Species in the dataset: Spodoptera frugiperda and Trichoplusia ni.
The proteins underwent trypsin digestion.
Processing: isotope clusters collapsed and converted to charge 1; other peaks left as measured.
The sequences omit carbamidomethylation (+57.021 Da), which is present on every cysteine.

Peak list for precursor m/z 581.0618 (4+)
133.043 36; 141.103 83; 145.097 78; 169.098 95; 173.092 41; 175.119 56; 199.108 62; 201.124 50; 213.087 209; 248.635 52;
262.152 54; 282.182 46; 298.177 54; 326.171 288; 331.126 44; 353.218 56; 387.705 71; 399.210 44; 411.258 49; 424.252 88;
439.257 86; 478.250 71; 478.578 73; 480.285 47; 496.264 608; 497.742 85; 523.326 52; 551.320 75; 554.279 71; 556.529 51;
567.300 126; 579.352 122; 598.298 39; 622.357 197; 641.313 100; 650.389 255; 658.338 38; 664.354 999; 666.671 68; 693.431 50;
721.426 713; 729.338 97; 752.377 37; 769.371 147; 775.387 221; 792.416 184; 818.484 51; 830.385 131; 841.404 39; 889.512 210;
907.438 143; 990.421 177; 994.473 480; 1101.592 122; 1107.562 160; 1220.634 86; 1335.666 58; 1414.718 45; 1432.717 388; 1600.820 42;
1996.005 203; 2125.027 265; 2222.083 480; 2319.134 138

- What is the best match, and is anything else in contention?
  1. VPTPLAAAPAPDLLSDQPAPHSR (0.99)

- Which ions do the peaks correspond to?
  y6	664.354
b8	721.426
y4	496.264
y9	994.473
y13	1432.717
internal PDL	326.171
b7	650.389
y7-NH3	775.387
b10	889.512
internal PD	213.087
y7	792.416
y10	1107.562
y8	907.438
y5	567.300
b12	1101.592
b6	579.352
internal PDLLSD	641.313
internal AP	169.098
y11	1220.634
internal PDLL	439.257
y9 2+	497.742
internal AP-CO	141.103
internal PTPLAA	551.320
y10 2+	554.279
y7-H2O 2+	387.705
y13 3+	478.250
internal PT	199.108
y12	1335.666
y1	175.119
internal PLAA	353.218
b3	298.177
y2	262.152
y4 2+	248.635
b9	818.484
a8	693.431
internal LS	201.124
internal PTPLA	480.285
internal PLA	282.182
y13-H2O	1414.718
y3	399.210
internal SDQ	331.126
y15	1600.820
y14 2+	752.377

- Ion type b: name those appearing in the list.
  b3, b6, b7, b8, b9, b10 and b12.

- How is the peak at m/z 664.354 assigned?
  The m/z 664.354 peak is y6, meaning the last 6 residues (PAPHSR), charge 1+.

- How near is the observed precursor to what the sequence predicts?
  The calculated m/z is 581.0617, so the error is +0.2 ppm.

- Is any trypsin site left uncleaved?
  No missed sites.